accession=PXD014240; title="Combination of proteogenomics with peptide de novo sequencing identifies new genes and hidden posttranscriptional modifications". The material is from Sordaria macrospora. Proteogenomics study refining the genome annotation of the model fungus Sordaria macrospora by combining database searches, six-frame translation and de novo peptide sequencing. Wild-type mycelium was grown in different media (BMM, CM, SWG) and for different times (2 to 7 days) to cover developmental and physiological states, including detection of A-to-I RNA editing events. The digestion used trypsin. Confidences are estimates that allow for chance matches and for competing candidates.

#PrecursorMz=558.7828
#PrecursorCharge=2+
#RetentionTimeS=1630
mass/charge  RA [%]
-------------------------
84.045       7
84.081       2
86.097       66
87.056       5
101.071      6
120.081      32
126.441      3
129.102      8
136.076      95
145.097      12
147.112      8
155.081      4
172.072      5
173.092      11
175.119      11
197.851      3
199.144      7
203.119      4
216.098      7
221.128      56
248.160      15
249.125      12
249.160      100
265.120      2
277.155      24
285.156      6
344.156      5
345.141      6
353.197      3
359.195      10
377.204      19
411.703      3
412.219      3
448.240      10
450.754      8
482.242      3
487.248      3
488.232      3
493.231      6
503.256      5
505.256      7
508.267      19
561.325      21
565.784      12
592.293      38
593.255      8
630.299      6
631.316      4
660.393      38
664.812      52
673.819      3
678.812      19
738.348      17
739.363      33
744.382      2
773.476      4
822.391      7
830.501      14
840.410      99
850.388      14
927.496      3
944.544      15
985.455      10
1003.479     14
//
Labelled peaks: 147.11 = y1 | 248.16 = y2 | 377.20 = y3 | 505.26 = y4 | 592.29 = y5 | 739.36 = y6 | 840.41 = y7 | 1003.48 = y8 | 277.16 = b2 | 129.10 = y1-H2O | 359.20 = y3-H2O | 487.25 = y4-H2O | 488.23 = y4-NH3 | 822.39 = y7-H2O | 411.70 = y7-H2O^2+ | 985.46 = y8-H2O | 493.23 = y8-H2O^2+ | 249.16 = a2 | 216.10 = int(SQ) | 221.13 = int(TF-CO) | 249.13 = int(TF) | 265.12 = int(YT) | 345.14 = int(SQE) | 84.05 = Imm-E-H2O | 84.08 = Imm-K-NH3 | 86.10 = Imm-L/I | 101.07 = Imm-Q | 120.08 = Imm-F | 136.08 = Imm-Y
Proposed sequence: LYTFSQETK
Probability: 99%
Molecular formula: C51H77N11O17; Theoretical neutral mass: 1115.5499 Da; Mass error: +1.0 ppm; Source protein: ADF-H domain-containing protein (SMACR_09273, A0A8S8ZI40); Protein positions: 7-15; Taxon: Sordaria macrospora; Residues whose order the peaks leave open: none
Probably mixed in: ATNGIVLATEK (2+, m/z 558.82): 173.09 = b2 | 344.16 = b4 | 448.24 = y4 | 561.33 = y5 | 660.39 = y6 | 773.48 = y7 | 830.50 = y8 | 944.54 = y9